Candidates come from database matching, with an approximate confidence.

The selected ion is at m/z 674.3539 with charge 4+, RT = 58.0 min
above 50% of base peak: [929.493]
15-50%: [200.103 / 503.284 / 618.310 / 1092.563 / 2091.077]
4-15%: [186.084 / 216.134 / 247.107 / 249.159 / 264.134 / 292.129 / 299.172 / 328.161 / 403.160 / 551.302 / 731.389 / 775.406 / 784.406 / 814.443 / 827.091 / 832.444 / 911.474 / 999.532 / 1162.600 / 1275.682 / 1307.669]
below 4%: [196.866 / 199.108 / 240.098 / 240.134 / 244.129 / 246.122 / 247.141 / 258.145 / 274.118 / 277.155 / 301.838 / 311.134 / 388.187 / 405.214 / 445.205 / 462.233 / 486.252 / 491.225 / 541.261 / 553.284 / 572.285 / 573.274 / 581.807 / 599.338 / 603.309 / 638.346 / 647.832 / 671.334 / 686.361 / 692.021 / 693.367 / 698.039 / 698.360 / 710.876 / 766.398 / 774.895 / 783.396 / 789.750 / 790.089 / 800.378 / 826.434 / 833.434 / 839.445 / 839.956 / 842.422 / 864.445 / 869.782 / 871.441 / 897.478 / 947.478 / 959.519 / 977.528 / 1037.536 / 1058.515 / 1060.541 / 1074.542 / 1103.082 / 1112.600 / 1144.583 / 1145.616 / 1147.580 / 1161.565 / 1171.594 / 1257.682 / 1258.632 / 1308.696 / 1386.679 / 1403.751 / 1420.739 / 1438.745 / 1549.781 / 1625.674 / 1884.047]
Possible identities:
1. AQQYIGQLDKELSKYPTLN[+0.9840]NLEK	98%
Molecular formula: C120H192N30O40 | Bond coverage: 14 of 22 | Order not fixed by the main ion series: A1-Q2, G6-D9, S13-K14, N20-K23
Peaks accounted for: int. PT 199.11, b2 200.10, int. SK 216.13, int. DK 244.13, int. YI-CO 249.16, y2-H2O 258.15, int. QY-CO 264.13, int. YI 277.16, int. QY 292.13, int. IGQ 299.17, b3-NH3 311.13, b3 328.16, int. QYI 405.21, int. QYIG 462.23, y4-NH3 486.25, b4 491.23, y4 503.28, int. PTLN[+0.9840]N 541.26, y5 618.31, y12^2+ 710.88, y6 731.39, y13-H2O^2+ 766.40, y13^2+ 775.41, y20^3+ 789.75, y7-H2O 814.44, y7 832.44, y14^2+ 839.45, y8-H2O 911.47, y8 929.49, y18-NH3^2+ 1037.54, y9-H2O 1074.54, y9 1092.56, b20-H2O^2+ 1144.58, b10 1145.62, y11 1307.67, y12-NH3 1403.75, y13 1549.78, y18 2091.08

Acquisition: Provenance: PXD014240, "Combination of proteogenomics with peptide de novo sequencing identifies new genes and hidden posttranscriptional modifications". The sample comes from Sordaria macrospora. Recorded for this sample: strain: R19027 (wild type); genotype: wild type; genome: PRJNA391581; material: mycelium; time: 7 days; medium: BMM liquid medium; method: trypsin digestion, pH 8. Proteins were cut into peptides with trypsin.